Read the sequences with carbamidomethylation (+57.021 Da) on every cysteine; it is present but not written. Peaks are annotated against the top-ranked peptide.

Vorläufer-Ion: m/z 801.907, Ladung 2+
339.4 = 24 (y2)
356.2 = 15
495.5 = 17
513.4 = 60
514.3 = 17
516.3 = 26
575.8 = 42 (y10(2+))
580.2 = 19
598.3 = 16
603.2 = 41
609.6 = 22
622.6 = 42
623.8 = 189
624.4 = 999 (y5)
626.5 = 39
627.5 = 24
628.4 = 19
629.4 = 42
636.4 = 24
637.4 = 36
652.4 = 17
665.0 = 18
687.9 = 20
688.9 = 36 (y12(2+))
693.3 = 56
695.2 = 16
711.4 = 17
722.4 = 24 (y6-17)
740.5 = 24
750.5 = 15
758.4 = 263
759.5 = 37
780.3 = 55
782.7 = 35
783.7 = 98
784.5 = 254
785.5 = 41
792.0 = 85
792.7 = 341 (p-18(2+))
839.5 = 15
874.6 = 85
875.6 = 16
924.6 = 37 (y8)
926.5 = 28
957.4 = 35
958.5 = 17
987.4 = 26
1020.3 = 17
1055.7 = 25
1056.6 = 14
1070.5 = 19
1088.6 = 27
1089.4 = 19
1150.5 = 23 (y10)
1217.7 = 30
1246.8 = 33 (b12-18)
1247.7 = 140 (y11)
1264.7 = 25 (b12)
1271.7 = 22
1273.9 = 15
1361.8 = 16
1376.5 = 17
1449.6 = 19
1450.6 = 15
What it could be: {"ILEPPEGQDEGVWK[+6.0201]": "99%"}
Mods: a heavy SILAC label on K14
Formula: C66[13C]6H109N17O24
Theoretical neutral mass: 1601.8033 Da
Bonds covered: 6 of 13
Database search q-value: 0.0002
Protein: MOB-like protein phocein (Mob4, Q6PEB6)
Measured neutral mass: 1601.799 Da

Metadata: Biological source: Mus musculus. The sample: strain: TtT/GF; material: cultured cells; silac mix: vehicle (light) and TGFβ (heavy); fraction: fraction 2. The digesting enzyme was trypsin. Acquisition instrument: LTQ Orbitrap. Fragment m/z values are accurate only to about 0.5.